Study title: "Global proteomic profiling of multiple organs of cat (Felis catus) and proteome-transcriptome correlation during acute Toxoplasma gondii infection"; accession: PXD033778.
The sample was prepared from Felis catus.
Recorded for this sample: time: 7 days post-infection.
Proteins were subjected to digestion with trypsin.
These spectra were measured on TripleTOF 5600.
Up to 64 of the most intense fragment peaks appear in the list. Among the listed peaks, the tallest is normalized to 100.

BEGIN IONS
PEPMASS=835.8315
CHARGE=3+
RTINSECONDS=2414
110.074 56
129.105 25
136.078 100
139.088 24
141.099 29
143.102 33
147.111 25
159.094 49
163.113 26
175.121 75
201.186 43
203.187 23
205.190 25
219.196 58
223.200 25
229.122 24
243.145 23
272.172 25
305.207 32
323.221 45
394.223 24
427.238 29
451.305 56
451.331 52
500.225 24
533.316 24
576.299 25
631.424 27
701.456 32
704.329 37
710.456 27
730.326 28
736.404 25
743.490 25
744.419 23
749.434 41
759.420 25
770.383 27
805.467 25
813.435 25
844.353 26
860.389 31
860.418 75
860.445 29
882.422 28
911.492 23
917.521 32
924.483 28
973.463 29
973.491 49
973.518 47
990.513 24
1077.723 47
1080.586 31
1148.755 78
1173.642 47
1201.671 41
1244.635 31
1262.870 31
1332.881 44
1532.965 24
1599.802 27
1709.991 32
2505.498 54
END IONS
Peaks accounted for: {"y1+": 175.12, "y7+": 704.33, "y9+": 860.42, "y10+": 973.52, "y13+": 1244.64, "b5+": 1077.72, "b6+": 1148.76, "b7++": 631.42, "b8+": 1332.88, "b9++": 710.46, "b9-H2O++": 701.46, "precursor+": 2505.50}
First choice: [+304.2054]-K[+304.2054]GGILAIASLIGVEGGNATR - fairly high, 90%
Elemental formula: C96[13C]14H193N31[15N]2O32
Theoretical neutral mass: 2504.4900 Da
Precursor error: -6.9 ppm
Explained intensity: 25%
Cleavages seen: 9 of 19
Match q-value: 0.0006
Source protein: Serine/threonine-protein kinase mTOR (MTOR, A0ABI8AKT5)
Residues: 84-103
Observed mass: 2504.473 Da
Stretches of unproven order: K1-L5, G12-V13, E14-T19